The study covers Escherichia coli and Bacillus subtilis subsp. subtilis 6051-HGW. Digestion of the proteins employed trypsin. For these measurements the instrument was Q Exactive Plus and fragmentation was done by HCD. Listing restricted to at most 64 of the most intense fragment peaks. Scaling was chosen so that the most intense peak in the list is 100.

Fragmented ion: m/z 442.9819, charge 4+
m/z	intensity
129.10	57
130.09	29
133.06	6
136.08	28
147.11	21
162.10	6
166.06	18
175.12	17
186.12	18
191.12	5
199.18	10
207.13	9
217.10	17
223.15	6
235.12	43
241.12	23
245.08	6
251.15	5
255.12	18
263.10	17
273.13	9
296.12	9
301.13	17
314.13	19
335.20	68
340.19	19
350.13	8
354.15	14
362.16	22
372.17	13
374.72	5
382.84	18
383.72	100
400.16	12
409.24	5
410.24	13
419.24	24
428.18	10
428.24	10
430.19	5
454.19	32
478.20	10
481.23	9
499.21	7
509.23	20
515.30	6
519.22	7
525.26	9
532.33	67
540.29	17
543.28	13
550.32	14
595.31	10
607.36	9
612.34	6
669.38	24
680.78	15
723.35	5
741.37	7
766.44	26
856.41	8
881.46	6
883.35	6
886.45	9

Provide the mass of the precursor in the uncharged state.
Computed: 1767.898 Da. Method: (m/z − 1.00728) × 4.

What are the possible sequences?
FDEGKLPTDPHLMLR
Confidence: 99%

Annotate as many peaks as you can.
{"175.12": "y1", "263.10": "b2", "296.12": "PTD-H2O internal", "314.13": "PTD internal", "335.20": "y5^2+", "383.72": "y6^2+", "419.24": "y3", "430.19": "DEGK internal", "515.30": "y4-NH3", "532.33": "y4", "540.29": "y9^2+", "669.38": "y5", "766.44": "y6", "881.46": "y7"}

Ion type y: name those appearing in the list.
y1, y3, y4, y5, y6, y7 and y9.

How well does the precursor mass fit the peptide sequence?
Error +0.4 ppm vs. calculated m/z 442.9817.

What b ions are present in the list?
b2.

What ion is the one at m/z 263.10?
The annotation at m/z 263.10 is b2, which stands for the first 2 residues (FD), charge 1+.